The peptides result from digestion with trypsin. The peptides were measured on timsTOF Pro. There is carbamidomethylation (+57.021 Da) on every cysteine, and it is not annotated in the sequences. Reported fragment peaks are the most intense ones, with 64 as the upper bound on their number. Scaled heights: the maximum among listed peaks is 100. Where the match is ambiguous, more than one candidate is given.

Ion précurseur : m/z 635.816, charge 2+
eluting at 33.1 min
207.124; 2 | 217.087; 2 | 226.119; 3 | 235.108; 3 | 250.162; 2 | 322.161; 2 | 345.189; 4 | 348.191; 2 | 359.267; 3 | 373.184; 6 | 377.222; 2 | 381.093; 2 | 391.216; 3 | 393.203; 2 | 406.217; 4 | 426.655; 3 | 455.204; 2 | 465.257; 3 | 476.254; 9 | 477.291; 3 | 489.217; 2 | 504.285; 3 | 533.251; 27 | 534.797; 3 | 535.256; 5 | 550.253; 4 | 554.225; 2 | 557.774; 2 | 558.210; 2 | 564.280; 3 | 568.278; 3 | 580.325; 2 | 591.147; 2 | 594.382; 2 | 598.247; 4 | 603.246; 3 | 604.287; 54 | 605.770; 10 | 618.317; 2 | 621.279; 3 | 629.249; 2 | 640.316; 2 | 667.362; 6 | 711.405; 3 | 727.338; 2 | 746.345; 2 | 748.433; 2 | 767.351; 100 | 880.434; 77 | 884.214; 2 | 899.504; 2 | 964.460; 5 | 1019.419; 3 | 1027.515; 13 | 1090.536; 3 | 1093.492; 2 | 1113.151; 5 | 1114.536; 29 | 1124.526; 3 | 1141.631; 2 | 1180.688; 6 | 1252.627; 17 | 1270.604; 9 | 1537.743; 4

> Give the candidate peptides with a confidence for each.
GVSFLYAGWDR - 0.99

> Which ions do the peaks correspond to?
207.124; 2 [unknown] | 217.087; 2 [unknown] | 226.119; 3 [b3-H2O] | 235.108; 3 [int. SF] | 250.162; 2 [unknown] | 322.161; 2 [unknown] | 345.189; 4 [unknown] | 348.191; 2 [int. SFL] | 359.267; 3 [unknown] | 373.184; 6 [b4-H2O] | 377.222; 2 [unknown] | 381.093; 2 [unknown] | 391.216; 3 [unknown] | 393.203; 2 [unknown] | 406.217; 4 [unknown] | 426.655; 3 [unknown] | 455.204; 2 [unknown] | 465.257; 3 [unknown] | 476.254; 9 [unknown] | 477.291; 3 [unknown] | 489.217; 2 [unknown] | 504.285; 3 [b5] | 533.251; 27 [y4] | 534.797; 3 [unknown] | 535.256; 5 [unknown] | 550.253; 4 [unknown] | 554.225; 2 [unknown] | 557.774; 2 [y9(2+)] | 558.210; 2 [unknown] | 564.280; 3 [unknown] | 568.278; 3 [unknown] | 580.325; 2 [unknown] | 591.147; 2 [unknown] | 594.382; 2 [unknown] | 598.247; 4 [unknown] | 603.246; 3 [unknown] | 604.287; 54 [y5] | 605.770; 10 [unknown] | 618.317; 2 [unknown] | 621.279; 3 [unknown] | 629.249; 2 [unknown] | 640.316; 2 [unknown] | 667.362; 6 [unknown] | 711.405; 3 [unknown] | 727.338; 2 [unknown] | 746.345; 2 [unknown] | 748.433; 2 [unknown] | 767.351; 100 [y6] | 880.434; 77 [y7] | 884.214; 2 [unknown] | 899.504; 2 [unknown] | 964.460; 5 [unknown] | 1019.419; 3 [unknown] | 1027.515; 13 [y8] | 1090.536; 3 [unknown] | 1093.492; 2 [unknown] | 1113.151; 5 [unknown] | 1114.536; 29 [y9] | 1124.526; 3 [unknown] | 1141.631; 2 [unknown] | 1180.688; 6 [unknown] | 1252.627; 17 [unknown] | 1270.604; 9 [unknown] | 1537.743; 4 [unknown]

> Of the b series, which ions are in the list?
b5.